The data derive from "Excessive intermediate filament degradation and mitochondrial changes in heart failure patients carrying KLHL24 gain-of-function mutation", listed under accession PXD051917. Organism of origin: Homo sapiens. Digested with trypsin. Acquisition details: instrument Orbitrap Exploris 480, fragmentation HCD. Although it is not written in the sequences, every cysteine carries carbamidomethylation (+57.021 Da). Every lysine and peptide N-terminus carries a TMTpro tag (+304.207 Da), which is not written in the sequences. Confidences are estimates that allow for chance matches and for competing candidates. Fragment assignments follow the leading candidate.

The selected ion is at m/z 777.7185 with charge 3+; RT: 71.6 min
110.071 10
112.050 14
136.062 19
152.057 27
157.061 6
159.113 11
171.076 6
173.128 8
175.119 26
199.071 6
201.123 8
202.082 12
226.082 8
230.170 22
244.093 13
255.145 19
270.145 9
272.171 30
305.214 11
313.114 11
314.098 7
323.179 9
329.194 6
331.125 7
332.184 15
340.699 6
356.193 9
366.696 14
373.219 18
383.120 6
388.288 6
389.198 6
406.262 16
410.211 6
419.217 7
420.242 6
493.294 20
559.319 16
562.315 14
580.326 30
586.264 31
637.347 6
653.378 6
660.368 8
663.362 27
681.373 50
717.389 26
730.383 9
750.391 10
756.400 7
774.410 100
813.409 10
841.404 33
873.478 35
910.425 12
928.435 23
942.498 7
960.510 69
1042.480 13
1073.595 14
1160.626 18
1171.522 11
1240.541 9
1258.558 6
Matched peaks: y1+ = 175.119, y2+ = 272.171, y3+ = 373.219, y5+ = 559.319, y6+ = 660.368, y7+ = 717.389, y8+ = 774.410, y9+ = 873.478, y10+ = 960.510, y11+ = 1073.595, y12+ = 1160.626, b1+ = 406.262, b2+ = 493.294, b3+ = 580.326, b4+ = 681.373, b5+ = 841.404, b6+ = 928.435, b7+ = 1042.480, b8+ = 1171.522, b9+ = 1258.558, y2-NH3+ = 255.145, y3-NH3+ = 356.193, y8-H2O+ = 756.400, y10-H2O+ = 942.498, b3-H2O+ = 562.315, b4-H2O+ = 663.362, b6-H2O+ = 910.425, b9-H2O+ = 1240.541, a4+ = 653.378, a5+ = 813.409, int. SL-CO = 173.128, int. SL = 201.123, int. SN = 202.082, int. NE-H2O = 226.082, int. NE = 244.093, int. SNE-H2O = 313.114, int. SNE = 331.125, intact tag = 305.214
Call: TSSTCSNESLSVGGTSVTPR
Est. probability: 99%
PTMs: only the fixed ones; Formula: C87[13C]7H160N26[15N]2O38S; Monoisotopic mass: 2330.1345 Da; Error: -0.3 ppm; Explained intensity: 73%; Backbone bonds with an ion: 18 of 19; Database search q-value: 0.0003; Source protein: TBC1 domain family member 4 (TBC1D4, O60343); Position in protein: 749-768; Organism: Homo sapiens; Observed mass: 2330.134 Da; Order not shown by the fragments: S16-V17